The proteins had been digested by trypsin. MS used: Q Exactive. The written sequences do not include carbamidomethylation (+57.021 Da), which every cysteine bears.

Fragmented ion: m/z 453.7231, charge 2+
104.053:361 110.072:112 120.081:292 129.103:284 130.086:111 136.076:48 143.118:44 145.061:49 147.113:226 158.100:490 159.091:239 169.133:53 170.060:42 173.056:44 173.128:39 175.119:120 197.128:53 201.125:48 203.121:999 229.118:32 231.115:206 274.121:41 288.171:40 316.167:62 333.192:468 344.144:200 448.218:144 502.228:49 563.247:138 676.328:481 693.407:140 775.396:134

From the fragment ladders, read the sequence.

With a charge of 2+, the precursor at m/z 453.7231 amounts to 905.432 Da as a neutral molecule.

y series (read from the C-terminus; start 19.018, water plus a proton):
y1 147.113: +128.095 = K
y2 333.192: +186.079 = W
y3 448.218: +115.026 = D
y4 563.247: +115.029 = D
y5 676.328: +113.081 = L/I
y6 775.396: +99.068 = V
Whole peptide (MH+) minus the last y ion: 131.04 = M

The matched sequence, MVLDDWK, has a theoretical mass of 905.432 Da. The steps do not tell L from I, so the letters chosen there are not shown by the ladders.

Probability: 99%
Fragment ions:
104.05 → imm M
129.10 → y1-H2O+
130.09 → y1-NH3+
147.11 → y1+
159.09 → imm W
201.13 → int(LD-CO)
203.12 → a2+
229.12 → int(LD)
231.12 → b2+
316.17 → y2-NH3+
333.19 → y2+
344.14 → int(LDD)
448.22 → y3+
563.25 → y4+
676.33 → y5+
775.40 → y6+